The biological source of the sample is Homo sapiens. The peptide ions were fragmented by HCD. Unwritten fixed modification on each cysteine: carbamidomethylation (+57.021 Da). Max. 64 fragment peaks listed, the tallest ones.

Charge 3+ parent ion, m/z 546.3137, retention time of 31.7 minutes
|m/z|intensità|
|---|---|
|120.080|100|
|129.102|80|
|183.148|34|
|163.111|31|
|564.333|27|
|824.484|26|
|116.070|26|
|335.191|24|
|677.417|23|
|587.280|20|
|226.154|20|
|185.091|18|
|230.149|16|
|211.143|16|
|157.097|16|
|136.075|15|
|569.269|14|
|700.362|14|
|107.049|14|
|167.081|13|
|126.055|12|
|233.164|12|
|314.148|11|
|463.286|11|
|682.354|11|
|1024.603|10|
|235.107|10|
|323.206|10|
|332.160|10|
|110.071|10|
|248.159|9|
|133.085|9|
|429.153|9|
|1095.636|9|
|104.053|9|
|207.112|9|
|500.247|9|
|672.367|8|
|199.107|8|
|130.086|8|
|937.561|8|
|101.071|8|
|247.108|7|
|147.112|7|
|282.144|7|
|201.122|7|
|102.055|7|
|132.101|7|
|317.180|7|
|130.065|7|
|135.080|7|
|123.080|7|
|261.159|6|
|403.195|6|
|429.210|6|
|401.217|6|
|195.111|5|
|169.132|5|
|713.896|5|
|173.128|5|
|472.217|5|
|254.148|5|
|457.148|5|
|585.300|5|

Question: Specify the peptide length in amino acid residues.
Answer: 15 residues long.

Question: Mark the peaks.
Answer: 147.112: y1+ +K, 248.159: y2+ +T, 335.191: y3+ +S, 463.286: y4+ +K, 564.333: y5+ +T, 677.417: y6+ +L, 824.484: y7+ +F, 937.561: y8+ +I, 1024.603: y9+ +S, 1095.636: y10+ +A, 713.896: y13++ +PSF, 211.143: b2+ +IP, 700.362: b7+, 129.102: y1-H2O+, 130.086: y1-NH3+, 230.149: y2-H2O+, 116.070: y2-NH3++, 317.180: y3-H2O+, 682.354: b7-H2O+, 183.148: a2+, 672.367: a7+, 157.097: internal-PS-CO, 167.081: internal-PS-H2O, 173.128: internal-SI-CO, 185.091: internal-PS, 195.111: internal-PP, 201.122: internal-SI, 207.112: internal-SF-CO, 233.164: internal-IF-CO, 235.107: internal-SF, 261.159: internal-IF, 282.144: internal-PPS, 314.148: internal-PSF-H2O, 332.160: internal-PSF, 403.195: internal-PSFA, 429.210: internal-PPSF, 500.247: internal-PPSFA, 587.280: internal-PPSFAS, 120.080: imm(F)

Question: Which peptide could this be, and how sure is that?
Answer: IPPSFASIFLTKSTK (0.99)

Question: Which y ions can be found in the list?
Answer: y1, y2, y3, y4, y5, y6, y7, y8, y9, y10 and y13.

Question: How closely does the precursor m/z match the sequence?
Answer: Using the theoretical m/z of 546.3151, one obtains an error of -2.6 ppm.

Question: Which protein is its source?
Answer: Immunoglobulin heavy constant mu (IGHM, P01871), residues 227 to 241; the same sequence is also encoded elsewhere (other genes: 1).

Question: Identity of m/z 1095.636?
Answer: The identity of the m/z 1095.636 peak is y10+: the last 10 residues (ASIFLTKSTK), charge 1+.